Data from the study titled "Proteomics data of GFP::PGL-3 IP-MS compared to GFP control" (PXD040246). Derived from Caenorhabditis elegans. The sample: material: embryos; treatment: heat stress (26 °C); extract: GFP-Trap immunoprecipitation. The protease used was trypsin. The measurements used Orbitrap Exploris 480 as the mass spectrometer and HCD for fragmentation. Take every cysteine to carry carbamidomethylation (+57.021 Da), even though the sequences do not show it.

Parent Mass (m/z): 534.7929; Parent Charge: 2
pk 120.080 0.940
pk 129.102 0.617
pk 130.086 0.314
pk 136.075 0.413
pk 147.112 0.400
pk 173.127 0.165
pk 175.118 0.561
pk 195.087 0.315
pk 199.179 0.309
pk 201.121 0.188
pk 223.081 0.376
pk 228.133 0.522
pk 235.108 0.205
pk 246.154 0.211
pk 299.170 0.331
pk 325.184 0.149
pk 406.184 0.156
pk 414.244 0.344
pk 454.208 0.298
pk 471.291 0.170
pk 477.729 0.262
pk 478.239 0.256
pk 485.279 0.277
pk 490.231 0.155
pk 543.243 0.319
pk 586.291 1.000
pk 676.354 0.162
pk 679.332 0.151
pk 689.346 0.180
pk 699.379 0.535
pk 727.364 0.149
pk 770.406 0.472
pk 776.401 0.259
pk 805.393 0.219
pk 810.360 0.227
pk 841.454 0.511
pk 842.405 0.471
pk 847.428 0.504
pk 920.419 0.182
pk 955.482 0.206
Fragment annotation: [(175.118, "y1"), (228.133, "b2"), (299.170, "b3"), (414.244, "y4"), (586.291, "y6"), (699.379, "y7"), (770.406, "y8"), (841.454, "y9"), (955.482, "y10")]
Proposed peptide: LNAALGDAAPR - secure
Formula: C45H77N15O15
Mass error: -1.0 ppm
Explained intensity: 33%
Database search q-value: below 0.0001
Protein: DNA polymerase V (CELE_K04C2.2, Q21210)
Position in protein: 637-647
Species: Caenorhabditis elegans
Measured neutral mass: 1067.571 Da